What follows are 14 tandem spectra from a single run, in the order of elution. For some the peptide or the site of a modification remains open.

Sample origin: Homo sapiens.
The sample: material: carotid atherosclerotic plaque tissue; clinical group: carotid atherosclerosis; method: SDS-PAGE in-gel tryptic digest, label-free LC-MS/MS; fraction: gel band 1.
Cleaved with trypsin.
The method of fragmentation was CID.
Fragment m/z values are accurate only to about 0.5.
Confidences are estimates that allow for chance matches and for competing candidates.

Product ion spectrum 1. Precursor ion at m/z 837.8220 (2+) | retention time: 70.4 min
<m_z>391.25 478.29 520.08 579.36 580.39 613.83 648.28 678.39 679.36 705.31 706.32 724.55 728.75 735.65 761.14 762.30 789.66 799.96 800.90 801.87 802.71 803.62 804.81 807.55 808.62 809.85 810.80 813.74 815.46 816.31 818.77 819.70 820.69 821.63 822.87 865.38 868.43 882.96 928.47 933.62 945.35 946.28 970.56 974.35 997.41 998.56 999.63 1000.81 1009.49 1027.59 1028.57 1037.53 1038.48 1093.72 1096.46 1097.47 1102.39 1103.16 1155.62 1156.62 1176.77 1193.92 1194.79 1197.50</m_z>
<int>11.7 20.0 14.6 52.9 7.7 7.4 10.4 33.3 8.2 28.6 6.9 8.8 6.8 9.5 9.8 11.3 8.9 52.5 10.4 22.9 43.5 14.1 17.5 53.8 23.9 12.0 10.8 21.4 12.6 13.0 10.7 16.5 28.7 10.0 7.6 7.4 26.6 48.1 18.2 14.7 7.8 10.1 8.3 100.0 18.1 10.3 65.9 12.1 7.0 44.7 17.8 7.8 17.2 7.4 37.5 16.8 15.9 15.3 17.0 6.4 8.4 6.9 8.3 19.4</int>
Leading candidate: C[Pyro-carbamidomethyl]SC[Carbamidomethyl]EQGYEVTSDEK
Posterior probability: 70%
Alternative assignments: none
Fragment assignments: y3 or b3 = 391.25 | y4 = 478.29 | b4 = 520.08 | y5 = 579.36 | y5 13C = 580.39 | b5 = 648.28 | y6 = 678.39 | y6 13C = 679.36 | b6 = 705.31 | b6 13C = 706.32 | y7 = 807.55 | y7 13C = 808.62 | b7 = 868.43 | y8 = 970.56 | b8 = 997.41 | b8 13C = 998.56 | y9-H2O = 1009.49 | y9 = 1027.59 | y9 13C = 1028.57 | b9 = 1096.46 | b9 13C = 1097.47 | y10 = 1155.62 | y10 13C = 1156.62 | b10 = 1197.50

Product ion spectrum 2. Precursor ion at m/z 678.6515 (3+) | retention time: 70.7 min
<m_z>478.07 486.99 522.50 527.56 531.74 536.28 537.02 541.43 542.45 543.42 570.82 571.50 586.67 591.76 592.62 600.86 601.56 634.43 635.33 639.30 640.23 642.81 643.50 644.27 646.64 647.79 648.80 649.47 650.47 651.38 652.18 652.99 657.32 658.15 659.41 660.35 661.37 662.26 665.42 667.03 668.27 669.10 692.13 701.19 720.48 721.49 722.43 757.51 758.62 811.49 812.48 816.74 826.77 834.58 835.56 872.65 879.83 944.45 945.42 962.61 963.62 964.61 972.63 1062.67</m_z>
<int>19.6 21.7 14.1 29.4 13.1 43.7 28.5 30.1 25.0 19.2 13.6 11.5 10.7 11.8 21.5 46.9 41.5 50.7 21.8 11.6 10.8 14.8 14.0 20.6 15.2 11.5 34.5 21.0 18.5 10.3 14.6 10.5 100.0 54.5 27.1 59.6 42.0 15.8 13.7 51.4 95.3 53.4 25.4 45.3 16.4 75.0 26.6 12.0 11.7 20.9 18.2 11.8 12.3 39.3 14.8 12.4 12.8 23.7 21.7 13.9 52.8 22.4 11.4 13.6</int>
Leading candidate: IHSGSFQSQVELSN[Deamidated]DQEK
Posterior probability: 60%
Alternative assignments: IHSGSFQSQVELSNDQ[Deamidated]EK, 30%
The doubt is over which residue is modified.
Protein match: Apolipoprotein B-100 (APOB, P04114)
Fragment assignments (top candidate): b9++ = 486.99 | b10++ = 536.28 | b11++ = 600.86 | y5 = 634.43 | y5 13C = 635.33 | b12++ = 657.32 | b13++ = 701.19 | y6 = 721.49 | y6 13C = 722.43 | b7 = 757.51 | y7 = 834.58 | y7 13C = 835.56 | y8 = 963.62 | y8 13C = 964.61 | b9 = 972.63 | y9 = 1062.67

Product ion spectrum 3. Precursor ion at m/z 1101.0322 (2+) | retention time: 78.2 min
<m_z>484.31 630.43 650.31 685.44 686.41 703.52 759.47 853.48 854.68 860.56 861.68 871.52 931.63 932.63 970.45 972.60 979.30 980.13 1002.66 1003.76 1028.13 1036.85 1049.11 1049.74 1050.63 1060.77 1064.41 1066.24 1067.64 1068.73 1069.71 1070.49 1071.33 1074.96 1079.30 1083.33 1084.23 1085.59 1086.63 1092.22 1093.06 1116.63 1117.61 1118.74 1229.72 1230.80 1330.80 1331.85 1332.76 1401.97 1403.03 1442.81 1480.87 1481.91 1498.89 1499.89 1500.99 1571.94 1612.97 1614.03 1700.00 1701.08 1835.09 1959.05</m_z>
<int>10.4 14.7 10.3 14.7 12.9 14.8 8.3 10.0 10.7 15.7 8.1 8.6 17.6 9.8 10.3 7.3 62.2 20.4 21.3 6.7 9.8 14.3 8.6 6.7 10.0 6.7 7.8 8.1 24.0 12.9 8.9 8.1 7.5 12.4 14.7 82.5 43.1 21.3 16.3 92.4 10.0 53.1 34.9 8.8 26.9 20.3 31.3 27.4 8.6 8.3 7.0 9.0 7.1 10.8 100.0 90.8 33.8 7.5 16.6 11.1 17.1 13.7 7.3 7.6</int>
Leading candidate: EDKESNPATINAATELD[Carbamidomethyl]TPK
Posterior probability: 65%
Alternative assignments: none
Fragment assignments: b4-H2O = 484.31 | y5 = 630.43 | b6-H2O = 685.44 | b6 = 703.52 | y6 = 759.47 | b8-H2O = 853.48 | y7 = 860.56 | y7 13C = 861.68 | b8 = 871.52 | y8 = 931.63 | y8 13C = 932.63 | b9 = 972.60 | y18++ = 979.30 | y9 = 1002.66 | y9 13C = 1003.76 | y19++ = 1036.85 | b10-H2O = 1067.64 | b10-H2O 13C = 1068.73 | b10 = 1085.59 | b10 13C = 1086.63 | p-H2O++ = 1092.22 | y10 = 1116.63 | y10 13C = 1117.61 | y11 = 1229.72 | y11 13C = 1230.80 | y12 = 1330.80 | y12 13C = 1331.85 | y13 = 1401.97 | y13 13C = 1403.03 | b14 = 1442.81 | y14-H2O = 1480.87 | y14-NH3 = 1481.91 | y14 = 1498.89 | y14 13C = 1499.89 | b15 = 1571.94 | y15 = 1612.97 | y15 13C = 1614.03 | y16 = 1700.00 | y16 13C = 1701.08

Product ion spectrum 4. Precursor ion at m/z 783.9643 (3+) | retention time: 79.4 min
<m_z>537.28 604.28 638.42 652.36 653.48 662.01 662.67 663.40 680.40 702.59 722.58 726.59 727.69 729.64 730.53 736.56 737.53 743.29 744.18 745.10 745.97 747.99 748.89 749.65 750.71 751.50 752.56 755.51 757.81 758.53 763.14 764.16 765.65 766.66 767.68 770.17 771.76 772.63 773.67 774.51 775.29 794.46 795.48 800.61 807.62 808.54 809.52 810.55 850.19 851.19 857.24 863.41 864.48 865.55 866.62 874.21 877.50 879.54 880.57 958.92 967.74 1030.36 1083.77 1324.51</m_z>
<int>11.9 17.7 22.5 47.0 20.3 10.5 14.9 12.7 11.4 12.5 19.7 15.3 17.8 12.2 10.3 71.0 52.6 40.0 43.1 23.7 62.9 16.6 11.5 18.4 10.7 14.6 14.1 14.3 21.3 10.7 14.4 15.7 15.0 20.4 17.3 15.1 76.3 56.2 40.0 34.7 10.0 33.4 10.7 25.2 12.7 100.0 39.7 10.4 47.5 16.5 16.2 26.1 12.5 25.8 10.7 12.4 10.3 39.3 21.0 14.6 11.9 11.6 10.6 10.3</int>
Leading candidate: C[Carbamidomethyl]EEGQC[Carbamidomethyl]VC[Carbamidomethyl]DEGFAGVDC[Propionamide]SEK
Posterior probability: 65%
Alternative assignments: none
Fragment assignments: y4 = 537.28 | b5 = 604.28 | y5 = 652.36 | y5 13C = 653.48 | b12++ = 736.56 | y13++ = 744.18 | y6 = 751.50 | b6 = 764.16 | b13++ = 771.76 | b14++ = 800.61 | y7 = 808.54 | y7 13C = 809.52 | b15++ = 850.19 | b7 = 863.41 | b7 13C = 864.48 | y15++ = 874.21 | y8 = 879.54 | y8 13C = 880.57 | y10 = 1083.77 | b11 = 1324.51

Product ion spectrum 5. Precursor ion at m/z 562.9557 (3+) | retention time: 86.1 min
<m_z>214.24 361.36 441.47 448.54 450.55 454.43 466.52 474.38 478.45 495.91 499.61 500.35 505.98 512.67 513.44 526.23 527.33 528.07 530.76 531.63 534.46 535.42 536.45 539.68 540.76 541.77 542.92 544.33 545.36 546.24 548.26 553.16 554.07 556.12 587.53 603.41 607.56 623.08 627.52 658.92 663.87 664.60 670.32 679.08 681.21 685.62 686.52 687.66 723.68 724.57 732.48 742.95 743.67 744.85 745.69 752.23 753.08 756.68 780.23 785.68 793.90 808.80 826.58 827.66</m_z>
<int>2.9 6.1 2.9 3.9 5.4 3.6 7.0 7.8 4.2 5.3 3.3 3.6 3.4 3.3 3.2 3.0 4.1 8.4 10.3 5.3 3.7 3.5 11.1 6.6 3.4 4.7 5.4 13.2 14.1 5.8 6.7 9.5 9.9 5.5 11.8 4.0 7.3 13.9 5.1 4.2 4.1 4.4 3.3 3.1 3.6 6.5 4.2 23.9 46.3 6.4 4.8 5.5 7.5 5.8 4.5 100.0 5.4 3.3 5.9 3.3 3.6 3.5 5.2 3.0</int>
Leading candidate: ALEEALEAKEELE[Carbamidomethyl]R
Posterior probability: 70%
Alternative assignments: none
Fragment assignments: y3 = 474.38 | y8++ = 530.76 | y9++ = 587.53 | y4 = 603.41 | y10++ = 623.08 | y11++ = 687.66 | y5 = 732.48 | y12++ = 752.23

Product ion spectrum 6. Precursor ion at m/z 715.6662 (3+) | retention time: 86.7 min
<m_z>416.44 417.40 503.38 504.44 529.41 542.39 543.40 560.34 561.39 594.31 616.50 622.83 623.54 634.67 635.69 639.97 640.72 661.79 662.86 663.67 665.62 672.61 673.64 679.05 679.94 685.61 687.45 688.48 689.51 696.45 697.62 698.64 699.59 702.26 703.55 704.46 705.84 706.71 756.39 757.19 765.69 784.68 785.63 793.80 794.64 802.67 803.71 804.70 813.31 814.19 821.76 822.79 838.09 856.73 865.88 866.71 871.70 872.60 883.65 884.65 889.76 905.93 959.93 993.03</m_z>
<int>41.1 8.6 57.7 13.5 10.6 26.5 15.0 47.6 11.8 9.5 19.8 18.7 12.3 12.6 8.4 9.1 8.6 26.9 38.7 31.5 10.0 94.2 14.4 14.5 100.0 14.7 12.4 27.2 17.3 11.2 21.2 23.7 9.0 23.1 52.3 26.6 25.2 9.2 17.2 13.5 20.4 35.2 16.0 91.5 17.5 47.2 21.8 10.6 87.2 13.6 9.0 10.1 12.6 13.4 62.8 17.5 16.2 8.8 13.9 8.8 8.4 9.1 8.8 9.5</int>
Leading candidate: C[Propionamide]GNTIPDDDNQVVSLSPGSR
Posterior probability: 35%
Alternative assignments: none
Fragment assignments: y4 = 416.44 | y4 13C = 417.40 | y5 = 503.38 | y5 13C = 504.44 | b5-H2O = 542.39 | b5 = 560.34 | b5 13C = 561.39 | y6 = 616.50 | b12++ = 672.61 | y13++ = 687.45 | y7 = 703.55 | y7 13C = 704.46 | b14++ = 765.69 | y15++ = 793.80 | y8 = 802.67 | y8 13C = 803.71 | b16++ = 865.88 | y9-H2O = 883.65

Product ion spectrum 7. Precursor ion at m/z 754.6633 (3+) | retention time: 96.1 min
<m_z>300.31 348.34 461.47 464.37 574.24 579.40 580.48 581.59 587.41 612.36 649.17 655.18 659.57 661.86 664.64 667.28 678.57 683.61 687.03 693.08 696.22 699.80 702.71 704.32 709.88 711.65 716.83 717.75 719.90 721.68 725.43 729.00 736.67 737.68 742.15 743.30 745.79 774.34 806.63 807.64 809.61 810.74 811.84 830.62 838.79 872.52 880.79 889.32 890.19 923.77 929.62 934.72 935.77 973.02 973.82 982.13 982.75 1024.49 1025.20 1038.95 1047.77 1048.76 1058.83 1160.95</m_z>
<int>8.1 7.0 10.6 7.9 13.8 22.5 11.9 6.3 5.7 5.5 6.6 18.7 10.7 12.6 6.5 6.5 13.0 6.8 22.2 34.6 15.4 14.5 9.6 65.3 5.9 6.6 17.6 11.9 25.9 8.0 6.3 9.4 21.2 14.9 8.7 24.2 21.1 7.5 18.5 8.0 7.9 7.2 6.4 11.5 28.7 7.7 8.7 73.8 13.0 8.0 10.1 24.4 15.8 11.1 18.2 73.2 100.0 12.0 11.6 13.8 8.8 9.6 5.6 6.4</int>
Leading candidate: DAIWTERPFNSDSYSE[Carbamidomethyl]C[Carbamidomethyl]K
Posterior probability: 70%
Alternative assignments: none
Fragment assignments: b3 = 300.31 | b5 = 587.41 | y15+++ = 655.18 | b11++ = 659.57 | y16+++ = 693.08 | y11++ = 696.22 | b12++ = 716.83 | y5-H2O = 725.43 | y5 = 743.30 | y13++ = 838.79 | b7 = 872.52 | y14++ = 889.32 | y15-H2O++ = 973.02 | y15++ = 982.13 | y16++ = 1038.95

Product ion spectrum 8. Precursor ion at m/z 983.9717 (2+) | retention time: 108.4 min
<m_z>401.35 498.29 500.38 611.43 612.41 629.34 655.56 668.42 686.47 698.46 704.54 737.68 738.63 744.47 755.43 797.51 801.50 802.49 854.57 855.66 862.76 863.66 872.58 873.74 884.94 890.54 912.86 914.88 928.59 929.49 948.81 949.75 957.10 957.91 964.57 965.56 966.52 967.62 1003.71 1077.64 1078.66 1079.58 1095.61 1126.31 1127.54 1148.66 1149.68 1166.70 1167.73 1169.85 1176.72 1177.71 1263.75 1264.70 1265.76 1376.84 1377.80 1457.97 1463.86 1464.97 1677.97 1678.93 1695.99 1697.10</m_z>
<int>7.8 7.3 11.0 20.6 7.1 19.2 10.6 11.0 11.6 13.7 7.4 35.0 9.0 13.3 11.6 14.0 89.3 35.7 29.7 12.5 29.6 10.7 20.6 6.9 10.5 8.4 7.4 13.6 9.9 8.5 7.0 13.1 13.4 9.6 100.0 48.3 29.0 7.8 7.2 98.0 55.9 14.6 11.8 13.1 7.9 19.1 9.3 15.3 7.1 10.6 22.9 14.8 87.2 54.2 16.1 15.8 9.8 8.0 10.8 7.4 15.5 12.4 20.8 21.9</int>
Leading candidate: E[Carbamidomethyl]GPYSISVLYGDEEVPR
Posterior probability: 60%
Alternative assignments: [Carbamidomethyl]-EGPYSISVLYGDEEVPR, 10%
The doubt is over which residue is modified.
Fragment assignments (top candidate): y4 = 500.38 | y5-H2O = 611.43 | y5 = 629.34 | b6-H2O = 686.47 | b6 = 704.54 | y6 = 744.47 | y7 = 801.50 | y7 13C = 802.49 | y15++ = 862.76 | b8-H2O = 872.58 | b8-H2O 13C = 873.74 | b8 = 890.54 | y8 = 964.57 | y8 13C = 965.56 | b9 = 1003.71 | y9 = 1077.64 | y9 13C = 1078.66 | b10-H2O = 1148.66 | b10-H2O 13C = 1149.68 | b10 = 1166.70 | b10 13C = 1167.73 | y10 = 1176.72 | y10 13C = 1177.71 | y11 = 1263.75 | y11 13C = 1264.70 | y12 = 1376.84 | y12 13C = 1377.80 | y13 = 1463.86 | y13 13C = 1464.97 | b15-H2O = 1677.97 | b15-H2O 13C = 1678.93 | b15 = 1695.99 | b15 13C = 1697.10

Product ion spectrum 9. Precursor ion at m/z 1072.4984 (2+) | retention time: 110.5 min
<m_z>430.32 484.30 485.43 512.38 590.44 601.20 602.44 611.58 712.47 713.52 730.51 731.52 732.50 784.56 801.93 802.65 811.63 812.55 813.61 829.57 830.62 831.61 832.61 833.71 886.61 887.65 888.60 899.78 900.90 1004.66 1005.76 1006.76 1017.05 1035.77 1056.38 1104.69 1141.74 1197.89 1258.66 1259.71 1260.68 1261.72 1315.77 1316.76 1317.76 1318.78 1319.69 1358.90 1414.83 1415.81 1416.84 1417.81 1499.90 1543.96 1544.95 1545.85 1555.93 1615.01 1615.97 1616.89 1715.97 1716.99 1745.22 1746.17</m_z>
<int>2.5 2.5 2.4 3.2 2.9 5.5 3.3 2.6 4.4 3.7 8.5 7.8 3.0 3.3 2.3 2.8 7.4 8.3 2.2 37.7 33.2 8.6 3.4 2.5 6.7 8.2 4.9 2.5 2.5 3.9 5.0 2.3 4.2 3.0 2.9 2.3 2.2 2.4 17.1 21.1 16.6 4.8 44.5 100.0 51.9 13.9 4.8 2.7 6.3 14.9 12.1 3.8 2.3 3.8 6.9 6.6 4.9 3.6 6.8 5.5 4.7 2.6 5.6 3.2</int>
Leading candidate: GPFVEAEVPDVD[Carbamidomethyl]LEC[Carbamidomethyl]PDAK
Posterior probability: 15%
Alternative assignments: GPFVEAEVPD[Carbamidomethyl]VDLEC[Carbamidomethyl]PDAK, 15%; GPFVEAEVPDVDLE[Carbamidomethyl]C[Carbamidomethyl]PDAK, 5%
The doubt is over which residue is modified.
Fragment assignments (top candidate): y4 = 430.32 | b5-H2O = 512.38 | y5 = 590.44 | b7-H2O = 712.47 | b7 = 730.51 | b8-H2O = 811.63 | b8-NH3 = 812.55 | b8-NH3 13C = 813.61 | b8 = 829.57 | y8 = 1004.66 | y11 = 1315.77 | y12 = 1414.83 | y13 = 1543.96 | y14 = 1615.01

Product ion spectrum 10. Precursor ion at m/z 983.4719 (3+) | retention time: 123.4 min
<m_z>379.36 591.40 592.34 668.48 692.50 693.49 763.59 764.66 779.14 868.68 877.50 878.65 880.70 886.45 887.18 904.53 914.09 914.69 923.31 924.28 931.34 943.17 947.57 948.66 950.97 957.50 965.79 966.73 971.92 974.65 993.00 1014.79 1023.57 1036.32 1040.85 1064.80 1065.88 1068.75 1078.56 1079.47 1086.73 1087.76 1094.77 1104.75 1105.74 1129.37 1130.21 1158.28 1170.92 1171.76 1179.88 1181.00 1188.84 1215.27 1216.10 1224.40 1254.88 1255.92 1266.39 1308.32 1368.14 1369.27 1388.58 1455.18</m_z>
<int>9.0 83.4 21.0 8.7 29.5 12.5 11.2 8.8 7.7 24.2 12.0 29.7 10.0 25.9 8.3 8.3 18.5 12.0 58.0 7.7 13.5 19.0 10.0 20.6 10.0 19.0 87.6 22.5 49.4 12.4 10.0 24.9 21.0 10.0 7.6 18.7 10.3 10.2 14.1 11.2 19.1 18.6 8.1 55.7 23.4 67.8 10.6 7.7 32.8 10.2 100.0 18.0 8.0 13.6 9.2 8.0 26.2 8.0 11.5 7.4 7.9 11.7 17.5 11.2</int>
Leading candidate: [Formyl]-TISATATTEAEPEVDNLLVSDATPDGFR
Posterior probability: 30%
Alternative assignments: none
Fragment assignments: y3 = 379.36 | y5 = 591.40 | y5 13C = 592.34 | y6 = 692.50 | y6 13C = 693.49 | y7 = 763.59 | y8 = 878.65 | b9 = 904.53 | y17++ = 923.31 | b18++ = 943.17 | y9-H2O or a10 = 947.57 | y9-NH3 = 948.66 | y9 = 965.79 | y9 13C = 966.73 | b20++ = 1036.32 | y10 = 1064.80 | y10 13C = 1065.88 | b11-H2O = 1086.73 | b11 = 1104.75 | b11 13C = 1105.74 | b22++ = 1129.37 | b23-H2O++ = 1170.92 | b23++ = 1179.88 | y22++ = 1188.84 | y23++ = 1224.40

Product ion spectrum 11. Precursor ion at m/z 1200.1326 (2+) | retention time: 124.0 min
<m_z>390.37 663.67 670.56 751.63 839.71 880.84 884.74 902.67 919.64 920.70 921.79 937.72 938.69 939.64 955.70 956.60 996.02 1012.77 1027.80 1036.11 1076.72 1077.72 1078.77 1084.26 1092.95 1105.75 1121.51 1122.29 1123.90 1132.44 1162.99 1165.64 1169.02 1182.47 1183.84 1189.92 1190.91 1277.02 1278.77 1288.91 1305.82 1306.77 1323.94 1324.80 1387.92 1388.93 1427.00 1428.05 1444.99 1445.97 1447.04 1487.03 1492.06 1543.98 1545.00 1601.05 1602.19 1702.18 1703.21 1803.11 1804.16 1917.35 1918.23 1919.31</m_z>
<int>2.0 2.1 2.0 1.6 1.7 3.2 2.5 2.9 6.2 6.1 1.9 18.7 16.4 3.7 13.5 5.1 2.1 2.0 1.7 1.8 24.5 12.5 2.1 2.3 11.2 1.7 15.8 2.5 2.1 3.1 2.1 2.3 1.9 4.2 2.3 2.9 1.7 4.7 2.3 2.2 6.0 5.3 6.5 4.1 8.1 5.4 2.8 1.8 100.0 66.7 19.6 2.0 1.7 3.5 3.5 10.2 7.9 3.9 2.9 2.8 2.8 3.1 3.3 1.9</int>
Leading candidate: ASGPGLNTTGVPASLPVEFTID[Carbamidomethyl]AK
Posterior probability: 60%
Alternative assignments: ASGPGLNTTGVPASLPVE[Carbamidomethyl]FTIDAK, 10%
The doubt is over which residue is modified.
Fragment assignments (top candidate): y3 = 390.37 | a8 = 670.56 | y6 = 751.63 | y7 = 880.84 | b11-H2O = 937.72 | b11 = 955.70 | b11 13C = 956.60 | y9 = 1076.72 | y9 13C = 1077.72 | y21++ = 1092.95 | b13-H2O = 1105.75 | y22++ = 1121.51 | b13 = 1123.90 | y10 = 1189.92 | y10 13C = 1190.91 | y11 = 1277.02 | b15-H2O = 1305.82 | b15 = 1323.94 | b15 13C = 1324.80 | y13-H2O = 1427.00 | y13-H2O 13C = 1428.05 | y13 = 1444.99 | y13 13C = 1445.97 | y14 = 1543.98 | y14 13C = 1545.00 | y15 = 1601.05 | y15 13C = 1602.19 | y16 = 1702.18 | y16 13C = 1703.21 | y17 = 1803.11 | y17 13C = 1804.16

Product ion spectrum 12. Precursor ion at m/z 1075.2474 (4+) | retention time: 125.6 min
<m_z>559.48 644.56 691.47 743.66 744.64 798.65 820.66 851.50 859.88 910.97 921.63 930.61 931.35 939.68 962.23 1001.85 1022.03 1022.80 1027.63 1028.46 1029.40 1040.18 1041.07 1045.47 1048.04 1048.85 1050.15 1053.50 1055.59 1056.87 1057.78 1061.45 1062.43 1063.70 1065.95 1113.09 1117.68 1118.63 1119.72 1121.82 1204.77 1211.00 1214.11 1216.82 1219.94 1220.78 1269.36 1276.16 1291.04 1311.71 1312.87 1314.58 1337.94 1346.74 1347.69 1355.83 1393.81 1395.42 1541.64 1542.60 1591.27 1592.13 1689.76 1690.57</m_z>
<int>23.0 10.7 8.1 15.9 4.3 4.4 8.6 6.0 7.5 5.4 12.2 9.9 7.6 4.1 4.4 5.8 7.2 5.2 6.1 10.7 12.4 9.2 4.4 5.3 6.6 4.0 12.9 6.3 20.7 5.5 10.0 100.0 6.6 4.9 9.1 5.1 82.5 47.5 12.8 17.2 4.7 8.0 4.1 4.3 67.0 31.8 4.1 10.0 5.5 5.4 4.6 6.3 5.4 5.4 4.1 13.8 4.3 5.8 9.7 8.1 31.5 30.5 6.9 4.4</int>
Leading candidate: VEYTPYEEGLHSVDVTYDGSPVPSSPFQVPVTEGC[Carbamidomethyl]DPSR isolated at M+1
Posterior probability: 45%
Alternative assignments: VEYTPYEEGLHSVDVTYDGSPVPSSPFQ[Deamidated]VPVTEGC[Carbamidomethyl]DPSR, 5%
A deamidated peptide is hard to tell from a heavier isotope of the unmodified one.
Fragment assignments (top candidate): y10++ = 559.48 | y6 = 691.47 | y7 = 820.66 | y8 = 921.63 | y17++ = 930.61 | y19++ = 1028.46 | y10 = 1117.68 | y10 13C = 1118.63 | b20++ = 1121.82 | b22-H2O++ = 1211.00 | y11 = 1216.82 | b22++ = 1219.94 | b24++ = 1311.71 | b28++ = 1541.64

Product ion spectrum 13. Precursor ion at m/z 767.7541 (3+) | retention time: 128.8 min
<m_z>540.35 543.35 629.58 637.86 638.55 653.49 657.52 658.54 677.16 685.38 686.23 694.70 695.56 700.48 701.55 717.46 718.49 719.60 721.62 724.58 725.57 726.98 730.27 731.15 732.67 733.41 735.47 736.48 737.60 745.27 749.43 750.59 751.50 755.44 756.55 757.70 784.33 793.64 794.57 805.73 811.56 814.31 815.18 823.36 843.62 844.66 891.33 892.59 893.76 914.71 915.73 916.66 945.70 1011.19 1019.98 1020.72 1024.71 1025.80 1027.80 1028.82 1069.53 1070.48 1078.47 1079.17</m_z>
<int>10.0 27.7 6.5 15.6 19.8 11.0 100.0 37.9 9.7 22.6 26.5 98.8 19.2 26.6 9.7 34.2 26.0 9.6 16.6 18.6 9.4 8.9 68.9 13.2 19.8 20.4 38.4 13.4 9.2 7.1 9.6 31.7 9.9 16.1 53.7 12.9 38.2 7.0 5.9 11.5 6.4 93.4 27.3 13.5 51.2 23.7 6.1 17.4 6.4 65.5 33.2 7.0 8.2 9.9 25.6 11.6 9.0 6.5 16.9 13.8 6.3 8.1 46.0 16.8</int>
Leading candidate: [Carbamidomethyl]-QSTFTLPLSNQLASVNPSLVK
Posterior probability: 30%
Alternative assignments: none
Fragment assignments: y5 = 543.35 | b11++ = 637.86 | y6 = 657.52 | y6 13C = 658.54 | b12++ = 694.70 | b6-H2O = 717.46 | b13++ = 730.27 | b6 or y14++ = 735.47 | y7 = 756.55 | y7 13C = 757.70 | y15++ = 784.33 | y8 = 843.62 | y8 13C = 844.66 | y17++ = 891.33 | y9 = 914.71 | y9 13C = 915.73 | b8 = 945.70 | y10 = 1027.80 | b20++ = 1078.47

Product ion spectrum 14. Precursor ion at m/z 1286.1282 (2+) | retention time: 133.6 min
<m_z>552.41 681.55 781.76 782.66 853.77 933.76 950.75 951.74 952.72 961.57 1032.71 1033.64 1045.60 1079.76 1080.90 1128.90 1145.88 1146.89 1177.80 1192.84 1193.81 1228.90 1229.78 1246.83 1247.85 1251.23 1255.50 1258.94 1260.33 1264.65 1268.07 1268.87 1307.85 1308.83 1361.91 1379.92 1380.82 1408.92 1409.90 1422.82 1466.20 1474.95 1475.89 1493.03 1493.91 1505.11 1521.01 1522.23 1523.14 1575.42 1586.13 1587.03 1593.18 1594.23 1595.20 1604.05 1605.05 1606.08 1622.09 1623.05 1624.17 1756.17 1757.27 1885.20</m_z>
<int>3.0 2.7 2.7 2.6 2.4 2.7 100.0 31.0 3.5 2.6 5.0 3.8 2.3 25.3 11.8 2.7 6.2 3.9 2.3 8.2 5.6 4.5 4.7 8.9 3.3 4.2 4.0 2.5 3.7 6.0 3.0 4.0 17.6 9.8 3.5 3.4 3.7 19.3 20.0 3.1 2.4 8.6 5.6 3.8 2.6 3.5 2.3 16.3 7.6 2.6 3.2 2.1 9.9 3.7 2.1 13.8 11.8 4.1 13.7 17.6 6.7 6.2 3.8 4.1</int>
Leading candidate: [Formyl]-TVSGNTVEYALTDLEPATEYTLR
Posterior probability: 50%
Alternative assignments: none
Fragment assignments: y4 = 552.41 | y5 = 681.55 | y7 = 853.77 | y8-NH3 = 933.76 | y8 = 950.75 | y8 13C = 951.74 | b9-H2O = 961.57 | b10-H2O = 1032.71 | y9 = 1079.76 | y9 13C = 1080.90 | y20++ = 1128.90 | b11-H2O = 1145.88 | y10 = 1192.84 | y10 13C = 1193.81 | b12-H2O = 1246.83 | b12 = 1264.65 | y11 = 1307.85 | y11 13C = 1308.83 | b13-H2O = 1361.91 | b13 = 1379.92 | y12 = 1408.92 | y12 13C = 1409.90 | b14-H2O = 1474.95 | b14 = 1493.03 | b14 13C = 1493.91 | y13-NH3 = 1505.11 | y13 = 1522.23 | y13 13C = 1523.14 | y14 = 1593.18 | y14 13C = 1594.23 | b15-H2O = 1604.05 | b15 = 1622.09 | y15 = 1756.17 | y15 13C = 1757.27 | y16 = 1885.20